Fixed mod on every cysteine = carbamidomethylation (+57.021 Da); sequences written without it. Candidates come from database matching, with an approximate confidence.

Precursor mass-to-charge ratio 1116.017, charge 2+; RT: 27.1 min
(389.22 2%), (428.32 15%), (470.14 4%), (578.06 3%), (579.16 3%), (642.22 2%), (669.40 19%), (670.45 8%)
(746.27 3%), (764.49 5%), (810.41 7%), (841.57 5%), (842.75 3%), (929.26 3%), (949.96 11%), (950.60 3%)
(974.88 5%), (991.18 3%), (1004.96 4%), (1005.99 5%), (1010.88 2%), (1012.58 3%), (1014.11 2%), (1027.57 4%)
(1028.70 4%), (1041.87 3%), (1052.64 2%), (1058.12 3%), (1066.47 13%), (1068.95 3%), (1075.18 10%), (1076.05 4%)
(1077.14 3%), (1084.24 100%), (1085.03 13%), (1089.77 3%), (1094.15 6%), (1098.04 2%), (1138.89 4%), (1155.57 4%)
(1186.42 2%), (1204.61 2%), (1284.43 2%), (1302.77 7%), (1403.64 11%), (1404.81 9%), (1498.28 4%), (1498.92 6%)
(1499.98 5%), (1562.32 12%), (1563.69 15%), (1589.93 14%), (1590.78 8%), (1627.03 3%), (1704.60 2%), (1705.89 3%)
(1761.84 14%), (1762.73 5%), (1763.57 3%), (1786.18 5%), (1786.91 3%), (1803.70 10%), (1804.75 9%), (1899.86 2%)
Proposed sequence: GM(+15.99)QHGDSVTFQGEGDQIPGVR - confident
Formula: C92H143N29O34S | Monoisotopic mass: 2230.0073 Da | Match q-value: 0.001 | From protein: Chaperone protein DnaJ, putative (30J2.30, Q585V4) | Precursor neutral mass: 2230.019 Da
Annotated peaks: y6 = 669.40; y4 = 428.32; y15 = 1589.93; y17 = 1761.84; b15 = 1562.32; y13 = 1403.64; y18++ = 949.96; b17 = 1803.70; y13 isotope = 1404.81; b17 isotope = 1804.75; y15 isotope = 1590.78; y6 isotope = 670.45; b8-H2O = 810.41; y12 = 1302.77; y8 = 841.57; y17 isotope = 1762.73; y10 = 1027.57; b4 = 470.14; y11 = 1155.57; y8 isotope = 842.75; b9 = 929.26; b11 = 1204.61; b11-H2O = 1186.42; y19++ = 1014.11; b6 = 642.22

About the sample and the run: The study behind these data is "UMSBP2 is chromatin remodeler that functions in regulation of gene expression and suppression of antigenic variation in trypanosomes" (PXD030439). The sample material stems from Trypanosoma brucei. Recorded for this sample: material: cell lysate; treatment: affinity pull-down with TbUMSBP2 bait; extract: high-salt eluate, SDS-PAGE gel band, tryptic digest. Digestion enzyme: trypsin. Peptides were fragmented with CID and the spectra were recorded on LTQ Orbitrap. Fragment m/z values are accurate only to about 0.5.